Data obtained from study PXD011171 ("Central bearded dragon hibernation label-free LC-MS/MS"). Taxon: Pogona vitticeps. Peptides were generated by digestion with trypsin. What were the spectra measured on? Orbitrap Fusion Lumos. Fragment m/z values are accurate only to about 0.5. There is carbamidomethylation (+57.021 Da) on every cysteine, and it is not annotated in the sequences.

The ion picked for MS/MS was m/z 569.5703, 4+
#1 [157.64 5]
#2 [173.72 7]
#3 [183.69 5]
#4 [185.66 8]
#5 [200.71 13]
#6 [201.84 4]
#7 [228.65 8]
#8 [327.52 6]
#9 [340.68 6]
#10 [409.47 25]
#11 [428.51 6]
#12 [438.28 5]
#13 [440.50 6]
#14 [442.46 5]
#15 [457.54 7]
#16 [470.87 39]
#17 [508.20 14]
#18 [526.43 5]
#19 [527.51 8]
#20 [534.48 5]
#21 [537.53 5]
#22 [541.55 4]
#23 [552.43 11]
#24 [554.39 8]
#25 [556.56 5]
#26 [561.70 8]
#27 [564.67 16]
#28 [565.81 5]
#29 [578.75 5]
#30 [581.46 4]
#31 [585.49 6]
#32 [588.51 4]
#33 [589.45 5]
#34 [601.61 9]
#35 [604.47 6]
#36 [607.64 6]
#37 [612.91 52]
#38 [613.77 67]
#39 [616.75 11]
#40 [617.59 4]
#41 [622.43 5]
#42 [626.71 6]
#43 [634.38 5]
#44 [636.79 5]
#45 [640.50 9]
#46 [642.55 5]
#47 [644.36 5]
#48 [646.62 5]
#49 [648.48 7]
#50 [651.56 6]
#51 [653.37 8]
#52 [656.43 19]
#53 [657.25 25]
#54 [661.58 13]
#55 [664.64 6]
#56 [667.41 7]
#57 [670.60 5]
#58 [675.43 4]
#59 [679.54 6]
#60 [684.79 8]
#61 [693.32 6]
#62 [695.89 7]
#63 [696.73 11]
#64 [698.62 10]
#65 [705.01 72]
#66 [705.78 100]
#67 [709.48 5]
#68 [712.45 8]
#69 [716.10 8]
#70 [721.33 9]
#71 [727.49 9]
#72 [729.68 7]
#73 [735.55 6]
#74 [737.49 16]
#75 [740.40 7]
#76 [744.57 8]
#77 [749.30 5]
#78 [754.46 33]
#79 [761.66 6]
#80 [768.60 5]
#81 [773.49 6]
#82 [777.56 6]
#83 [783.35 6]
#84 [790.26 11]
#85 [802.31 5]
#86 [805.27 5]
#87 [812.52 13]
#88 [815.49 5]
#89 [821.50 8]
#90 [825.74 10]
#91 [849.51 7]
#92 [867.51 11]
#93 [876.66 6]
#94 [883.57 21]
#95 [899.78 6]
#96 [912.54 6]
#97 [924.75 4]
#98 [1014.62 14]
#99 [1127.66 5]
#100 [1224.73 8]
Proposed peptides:
1. NIAEPTAGIPSPLMGQLKKGPR, probability 99%
PTMs: none; Mass error: +0.1 ppm; Explained intensity: 29%; Bond coverage: 13 of 21; Protein's organism: Pogona vitticeps; Neutral mass: 2274.252 Da
Marked peaks:
| m/z | ion |
|---|---|
| 585.49 | y5 |
| 698.62 | y6 |
| 883.57 | y8 |
| 1014.62 | y9 |
| 1127.66 | y10 |
| 1224.73 | y11 |
| 612.91 | y11 2+ |
| 656.43 | y12 2+ |
| 705.01 | y13 2+ |
| 761.66 | y14 2+ |
| 790.26 | y15 2+ |
| 825.74 | y16 2+ |
| 924.75 | y18 2+ |
| 616.75 | y18 3+ |
| 721.33 | y21 3+ |
| 754.46 | b8 |
| 867.51 | b9 |
| 849.51 | b9-H2O |
| 696.73 | b14 2+ or y13-NH3 2+ |